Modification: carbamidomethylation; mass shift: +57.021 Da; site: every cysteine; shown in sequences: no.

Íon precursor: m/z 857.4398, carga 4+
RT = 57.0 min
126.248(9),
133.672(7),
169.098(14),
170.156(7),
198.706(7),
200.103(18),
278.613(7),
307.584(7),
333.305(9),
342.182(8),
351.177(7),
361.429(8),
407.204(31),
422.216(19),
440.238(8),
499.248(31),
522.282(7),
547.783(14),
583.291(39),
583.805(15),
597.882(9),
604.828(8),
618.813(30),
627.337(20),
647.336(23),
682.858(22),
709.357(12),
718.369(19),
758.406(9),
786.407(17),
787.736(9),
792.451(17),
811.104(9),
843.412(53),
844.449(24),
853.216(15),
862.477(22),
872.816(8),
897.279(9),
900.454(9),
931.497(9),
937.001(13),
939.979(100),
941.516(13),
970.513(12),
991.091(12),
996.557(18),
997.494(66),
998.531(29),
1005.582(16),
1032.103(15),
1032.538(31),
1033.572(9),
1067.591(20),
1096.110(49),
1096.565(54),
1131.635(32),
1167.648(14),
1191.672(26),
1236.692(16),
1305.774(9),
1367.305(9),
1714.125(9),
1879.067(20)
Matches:
- SYRPGPGAGPGPAAGAALPDQSFLWNVFQRVDK - 0.90
Monoisotopic mass: 3425.7269 Da
Precursor error: +0.9 ppm
Precursor neutral mass: 3425.730 Da
Residues whose order the peaks leave open: S1-R3, P4-A8, P10-G11, P19-V27, F28-K33
Peak assignments: y_6 = 792.451, y_15(2+) = 939.979, b_3 +SYR = 407.204, b_8 = 786.407, b_9 +G = 843.412, b_9(2+) = 422.216, b_11 +PG = 997.494, b_11(2+) = 499.248, b_12(2+) +P = 547.783, b_13(2+) +A = 583.291, b_14(2+) +A = 618.813, b_15(2+) +G = 647.336, b_17(2+) +AA = 718.369, b_17-H2O(2+) = 709.357, int. AAG = 200.103

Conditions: The sample was sourced from Homo sapiens. MS2 fragmentation method: HCD.